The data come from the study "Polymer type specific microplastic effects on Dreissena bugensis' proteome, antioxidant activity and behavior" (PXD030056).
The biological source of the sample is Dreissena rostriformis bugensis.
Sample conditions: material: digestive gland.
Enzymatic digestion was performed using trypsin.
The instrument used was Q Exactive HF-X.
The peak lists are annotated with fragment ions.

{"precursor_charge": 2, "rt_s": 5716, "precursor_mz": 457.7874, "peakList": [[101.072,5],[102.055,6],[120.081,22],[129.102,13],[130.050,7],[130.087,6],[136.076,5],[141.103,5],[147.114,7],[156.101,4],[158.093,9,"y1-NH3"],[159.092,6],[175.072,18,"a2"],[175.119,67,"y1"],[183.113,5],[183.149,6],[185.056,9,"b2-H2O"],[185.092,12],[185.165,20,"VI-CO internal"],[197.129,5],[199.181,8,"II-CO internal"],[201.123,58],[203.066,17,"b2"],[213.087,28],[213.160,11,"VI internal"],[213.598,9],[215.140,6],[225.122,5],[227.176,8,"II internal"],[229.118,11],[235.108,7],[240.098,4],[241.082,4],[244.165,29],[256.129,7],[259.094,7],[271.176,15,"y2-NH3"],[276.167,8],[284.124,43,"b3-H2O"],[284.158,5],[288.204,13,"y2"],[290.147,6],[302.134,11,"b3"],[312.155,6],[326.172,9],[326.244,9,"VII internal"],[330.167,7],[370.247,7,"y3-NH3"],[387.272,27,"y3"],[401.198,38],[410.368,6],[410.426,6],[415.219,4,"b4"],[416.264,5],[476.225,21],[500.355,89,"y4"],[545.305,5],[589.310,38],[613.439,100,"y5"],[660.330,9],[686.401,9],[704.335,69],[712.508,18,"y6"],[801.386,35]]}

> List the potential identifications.
DSVIIVLR
Estimated confidence: 99%

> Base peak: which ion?
It is y5 at m/z 613.439: the last 5 residues (IIVLR), charge 1+.

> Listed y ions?
y1, y2, y3, y4, y5 and y6.